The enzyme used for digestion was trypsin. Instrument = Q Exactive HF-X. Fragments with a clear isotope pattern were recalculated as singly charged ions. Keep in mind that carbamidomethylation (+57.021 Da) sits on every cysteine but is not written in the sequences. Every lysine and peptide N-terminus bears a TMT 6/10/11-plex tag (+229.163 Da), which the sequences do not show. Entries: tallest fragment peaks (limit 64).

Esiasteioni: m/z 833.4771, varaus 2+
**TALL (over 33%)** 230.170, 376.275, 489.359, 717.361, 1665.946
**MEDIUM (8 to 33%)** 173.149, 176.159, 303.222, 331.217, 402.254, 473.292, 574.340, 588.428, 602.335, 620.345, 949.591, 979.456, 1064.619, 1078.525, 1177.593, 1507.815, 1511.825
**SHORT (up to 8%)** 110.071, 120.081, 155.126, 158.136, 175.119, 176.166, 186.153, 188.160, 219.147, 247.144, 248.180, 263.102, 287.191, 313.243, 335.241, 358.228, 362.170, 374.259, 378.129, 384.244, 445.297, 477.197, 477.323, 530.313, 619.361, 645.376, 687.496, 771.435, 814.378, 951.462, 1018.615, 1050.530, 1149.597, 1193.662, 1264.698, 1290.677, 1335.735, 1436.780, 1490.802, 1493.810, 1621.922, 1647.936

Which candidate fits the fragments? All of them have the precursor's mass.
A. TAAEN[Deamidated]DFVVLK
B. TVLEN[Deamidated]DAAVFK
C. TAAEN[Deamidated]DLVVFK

Candidate A. How many b and y ions does each candidate match? 18 for A, 4 for B and 12 for C.

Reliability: confident
Matched peaks:
376.275 → y1+
489.359 → y2+
588.428 → y3+
687.496 → y4+
949.591 → y6+
1064.619 → y7+
1193.662 → y8+
1264.698 → y9+
1335.735 → y10+
331.217 → b1+
402.254 → b2+
473.292 → b3+
602.335 → b4+
717.361 → b5+
979.456 → b7+
1078.525 → b8+
1177.593 → b9+
1290.677 → b10+
384.244 → b2-H2O+
814.378 → b6-H2O+
303.222 → a1+
374.259 → a2+
445.297 → a3+
574.340 → a4+
951.462 → a7+
1050.530 → a8+
1149.597 → a9+
1665.946 → precursor+
219.147 → int. FV-CO
247.144 → int. FV
263.102 → int. DF
362.170 → int. DFV
378.129 → int. N[Deamidated]DF
477.197 → int. N[Deamidated]DFV
120.081 → imm. F
230.170 → intact tag